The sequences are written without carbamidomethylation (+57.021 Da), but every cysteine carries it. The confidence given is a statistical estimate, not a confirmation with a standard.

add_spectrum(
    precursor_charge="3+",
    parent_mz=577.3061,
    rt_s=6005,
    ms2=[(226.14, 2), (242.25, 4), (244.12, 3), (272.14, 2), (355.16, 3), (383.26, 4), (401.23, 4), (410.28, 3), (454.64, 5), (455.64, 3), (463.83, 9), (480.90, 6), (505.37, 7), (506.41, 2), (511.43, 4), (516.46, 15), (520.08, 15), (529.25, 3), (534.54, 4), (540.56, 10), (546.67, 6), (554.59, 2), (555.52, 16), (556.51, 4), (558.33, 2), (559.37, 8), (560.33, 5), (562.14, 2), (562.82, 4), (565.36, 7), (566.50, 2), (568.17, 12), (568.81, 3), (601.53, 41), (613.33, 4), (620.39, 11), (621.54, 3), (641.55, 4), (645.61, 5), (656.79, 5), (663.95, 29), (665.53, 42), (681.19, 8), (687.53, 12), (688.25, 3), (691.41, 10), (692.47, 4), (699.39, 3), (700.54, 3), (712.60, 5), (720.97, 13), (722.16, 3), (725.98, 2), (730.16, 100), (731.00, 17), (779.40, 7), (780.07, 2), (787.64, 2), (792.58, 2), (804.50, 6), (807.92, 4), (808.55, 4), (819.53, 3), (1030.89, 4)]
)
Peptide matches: {"N(deam)GVEQGLARIADGTLSK": "near certain, 98%"}
Chemical formula: C72H124N22O27; Calculated monoisotopic mass: 1728.9006 Da; Precursor mass error: -2.4 ppm; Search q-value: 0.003; From protein: Isochorismate synthase DhbC (dhbC, P45744); Protein positions: 129-145; Species: Bacillus subtilis; Precursor neutral mass: 1728.896 Da; Order not fixed by the main ion series: N1-V3, G6-L7, A8-R9, G13-S16
Assignments:
* 272.14 = b3
* 401.23 = b4
* 463.83 = b9²⁺
* 505.37 = y5
* 506.41 = y5 M+1
* 516.46 = y10²⁺
* 520.08 = y15³⁺ or b10²⁺
* 529.25 = b5
* 568.17 = b6-H2O
* 601.53 = y12²⁺
* 613.33 = b12²⁺
* 620.39 = y6
* 621.54 = y6 M+1
* 665.53 = y13²⁺
* 691.41 = y7
* 699.39 = b7
* 720.97 = y14-H2O²⁺
* 730.16 = y14²⁺
* 792.58 = b16²⁺
* 804.50 = y8

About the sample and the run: The analysed material came from Bacillus subtilis subsp. subtilis str. 168. Conditions of this sample: strain: 168 trp+; material: cells; extract: Lys-C digest; method: LTQ Orbitrap Elite, CID. The method of fragmentation was CID. MS2 resolution: low (0.5 m/z tolerance).